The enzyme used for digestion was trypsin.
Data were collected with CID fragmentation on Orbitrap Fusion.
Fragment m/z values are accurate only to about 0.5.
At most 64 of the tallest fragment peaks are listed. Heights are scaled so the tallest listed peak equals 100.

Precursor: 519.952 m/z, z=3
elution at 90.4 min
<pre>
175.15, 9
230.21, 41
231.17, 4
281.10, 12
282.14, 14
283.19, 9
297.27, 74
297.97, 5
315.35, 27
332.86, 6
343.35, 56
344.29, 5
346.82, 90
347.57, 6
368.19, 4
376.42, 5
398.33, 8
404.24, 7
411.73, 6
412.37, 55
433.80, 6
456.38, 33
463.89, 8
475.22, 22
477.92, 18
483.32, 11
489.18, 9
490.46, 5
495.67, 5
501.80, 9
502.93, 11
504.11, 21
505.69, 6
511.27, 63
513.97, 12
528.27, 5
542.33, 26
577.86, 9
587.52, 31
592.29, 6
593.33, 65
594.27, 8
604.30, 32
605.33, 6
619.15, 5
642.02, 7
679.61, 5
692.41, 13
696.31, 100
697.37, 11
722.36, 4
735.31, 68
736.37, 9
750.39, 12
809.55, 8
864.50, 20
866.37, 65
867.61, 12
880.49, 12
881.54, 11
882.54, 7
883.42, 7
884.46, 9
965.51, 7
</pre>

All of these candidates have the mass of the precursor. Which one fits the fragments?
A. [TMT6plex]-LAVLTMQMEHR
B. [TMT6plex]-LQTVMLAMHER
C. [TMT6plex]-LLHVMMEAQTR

Final answer: C, [TMT6plex]-LLHVMMEAQTR. The b and y ion matches total 3 for A, 3 for B and 21 for C.

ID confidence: high, 99%
Ion assignments:
346.82,b4++
297.27,b3++
735.31,y6
866.37,y7
593.33,b3
343.35,b1
412.37,b5++
456.38,b2
604.30,y5
542.33,b7++
475.22,y4
477.92,b6++
692.41,b4 or b10++
513.97,precursor-H2O+++
483.32,y8++
577.86,b8++
736.37,y6 M+1
175.15,y1
594.27,b3 M+1
642.02,b9++
404.24,y3
965.51,y8
433.80,y7++
605.33,y5 M+1